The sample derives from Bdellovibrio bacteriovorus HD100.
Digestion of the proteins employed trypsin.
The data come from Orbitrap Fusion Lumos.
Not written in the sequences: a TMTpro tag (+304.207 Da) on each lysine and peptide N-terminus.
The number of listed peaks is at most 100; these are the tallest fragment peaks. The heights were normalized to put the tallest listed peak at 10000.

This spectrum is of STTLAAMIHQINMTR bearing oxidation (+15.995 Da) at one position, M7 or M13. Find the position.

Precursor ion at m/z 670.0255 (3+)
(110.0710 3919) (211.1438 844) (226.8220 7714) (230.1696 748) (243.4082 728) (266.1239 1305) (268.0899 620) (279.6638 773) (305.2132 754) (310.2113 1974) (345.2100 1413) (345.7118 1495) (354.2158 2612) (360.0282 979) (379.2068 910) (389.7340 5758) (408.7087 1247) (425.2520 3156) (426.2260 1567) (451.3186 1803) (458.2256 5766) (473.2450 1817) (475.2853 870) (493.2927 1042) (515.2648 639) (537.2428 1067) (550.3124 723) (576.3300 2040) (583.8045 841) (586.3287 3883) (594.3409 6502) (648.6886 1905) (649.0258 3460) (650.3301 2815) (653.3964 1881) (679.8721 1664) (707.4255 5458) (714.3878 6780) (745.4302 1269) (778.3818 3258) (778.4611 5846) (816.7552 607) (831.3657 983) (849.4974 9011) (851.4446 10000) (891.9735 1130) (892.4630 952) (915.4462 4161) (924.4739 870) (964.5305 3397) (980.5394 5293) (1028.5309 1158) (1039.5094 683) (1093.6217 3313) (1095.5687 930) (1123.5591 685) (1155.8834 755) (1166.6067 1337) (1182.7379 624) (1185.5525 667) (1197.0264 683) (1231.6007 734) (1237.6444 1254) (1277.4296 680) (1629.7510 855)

Supporting ion data: y7^2+ at 458.2256, y7 at 915.4462 and b7 at 980.5394. Fit: M13, not M7. Answer: M13 (STTLAAMIHQINM(ox)TR).

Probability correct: 99%
Fragment assignments:
imm(H)	110.07
internal HQ	266.12
tag ion	305.21
internal IHQ	379.21
y7-CH4SO^2+	426.23
y7^2+	458.23
y4-CH4SO	473.25
b2-H2O	475.29
b2	493.29
y4	537.24
b3-H2O	576.33
y5-CH4SO	586.33
b3	594.34
prec-CH4SO^3+	648.69
prec-CH4SO^3+ isotope	649.03
y5	650.33
b10^2+	679.87
b4	707.43
y6-CH4SO	714.39
y6	778.38
b5	778.46
b6	849.50
y7-CH4SO	851.44
y7	915.45
y8-CH4SO	964.53
b7	980.54
y8	1028.53
b8	1093.62
y9-CH4SO	1095.57
y10-CH4SO	1166.61
y11-CH4SO	1237.64